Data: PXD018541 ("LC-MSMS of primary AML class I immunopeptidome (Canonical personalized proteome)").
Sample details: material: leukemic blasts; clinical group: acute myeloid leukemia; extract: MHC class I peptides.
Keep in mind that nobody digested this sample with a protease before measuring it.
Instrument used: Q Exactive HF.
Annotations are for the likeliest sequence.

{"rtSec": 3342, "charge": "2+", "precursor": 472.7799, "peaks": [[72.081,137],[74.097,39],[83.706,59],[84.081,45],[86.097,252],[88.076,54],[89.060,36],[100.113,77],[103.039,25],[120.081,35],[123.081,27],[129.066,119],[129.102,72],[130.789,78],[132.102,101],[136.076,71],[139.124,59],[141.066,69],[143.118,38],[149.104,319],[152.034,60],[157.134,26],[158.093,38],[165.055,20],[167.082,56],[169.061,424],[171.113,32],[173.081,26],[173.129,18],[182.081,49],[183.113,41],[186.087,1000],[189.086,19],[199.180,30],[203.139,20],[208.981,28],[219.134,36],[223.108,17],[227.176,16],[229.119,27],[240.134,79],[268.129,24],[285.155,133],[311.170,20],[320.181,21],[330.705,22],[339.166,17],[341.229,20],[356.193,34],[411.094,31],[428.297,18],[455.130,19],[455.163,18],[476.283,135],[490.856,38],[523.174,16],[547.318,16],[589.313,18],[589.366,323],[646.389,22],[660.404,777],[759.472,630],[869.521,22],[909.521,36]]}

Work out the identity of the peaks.
132.102 y1
219.134 y2
320.181 y3
476.283 y4
589.366 y5
660.404 y6
330.705 y6^2+
759.472 y7
186.087 b2
285.155 b3
356.193 b4
869.521 y8-H2O
169.061 b2-NH3
268.129 b3-NH3
339.166 b4-NH3
158.093 a2
143.118 internal VA-CO
171.113 internal VA
189.086 internal TS
341.229 internal ALR
72.081 imm. V
86.097 imm. L/I

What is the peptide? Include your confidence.
GQVALRTSL
Reliability: firm, 99%

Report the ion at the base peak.
That's b2 at m/z 186.087, in other words the first 2 residues (GQ), charge 1+.

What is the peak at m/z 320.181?
The ion observed at m/z 320.181 is y3. It represents the last 3 residues (TSL), charge 1+.